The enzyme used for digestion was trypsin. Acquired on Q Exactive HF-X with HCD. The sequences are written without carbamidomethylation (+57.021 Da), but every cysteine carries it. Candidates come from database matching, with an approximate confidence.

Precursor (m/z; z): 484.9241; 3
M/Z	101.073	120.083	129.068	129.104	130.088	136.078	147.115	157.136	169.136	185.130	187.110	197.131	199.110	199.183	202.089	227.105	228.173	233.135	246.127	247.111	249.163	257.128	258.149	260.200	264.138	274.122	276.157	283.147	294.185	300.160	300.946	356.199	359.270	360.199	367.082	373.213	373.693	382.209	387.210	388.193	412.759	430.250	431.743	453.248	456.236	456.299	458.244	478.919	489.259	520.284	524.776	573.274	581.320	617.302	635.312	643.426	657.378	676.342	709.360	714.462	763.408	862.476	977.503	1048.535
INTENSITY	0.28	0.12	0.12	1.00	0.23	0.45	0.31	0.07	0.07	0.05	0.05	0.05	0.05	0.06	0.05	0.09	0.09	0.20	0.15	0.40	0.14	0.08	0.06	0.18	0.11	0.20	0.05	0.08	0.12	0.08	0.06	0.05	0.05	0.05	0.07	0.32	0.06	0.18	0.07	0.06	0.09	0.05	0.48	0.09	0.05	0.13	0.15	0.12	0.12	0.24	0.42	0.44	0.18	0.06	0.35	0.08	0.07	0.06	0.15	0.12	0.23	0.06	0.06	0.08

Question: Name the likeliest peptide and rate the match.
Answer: QYIADVKDFPEK
Assignment confidence: confident
Close rivals: none close

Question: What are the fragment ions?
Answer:
  101.073 a1
  120.083 immonium F
  129.104 y1-H2O
  130.088 y1-NH3
  136.078 immonium Y
  147.115 y1
  157.136 internal IA-CO
  185.130 internal IA
  187.110 y3++
  199.110 internal PE-CO
  227.105 internal PE
  228.173 internal VK
  258.149 y2-H2O
  264.138 a2
  274.122 b2-H2O
  276.157 y2
  300.160 internal IAD
  373.213 y3
  373.693 y6-NH3++
  382.209 y6++
  387.210 b3-H2O
  388.193 b3-NH3
  431.743 y7++
  458.244 b4-H2O
  478.919 precursor-H2O+++
  489.259 y8++
  520.284 y4
  524.776 y9++
  573.274 b5-H2O
  581.320 y10++
  617.302 y5-H2O
  635.312 y5
  763.408 y6
  862.476 y7
  977.503 y8
  1048.535 y9
Looks chimeric with: GAQAANVVKL, charge 2, m/z 485.79; its peaks: b2 129.068, b3 257.128, y2 260.200, y3 359.270, y6 643.426, y7 714.462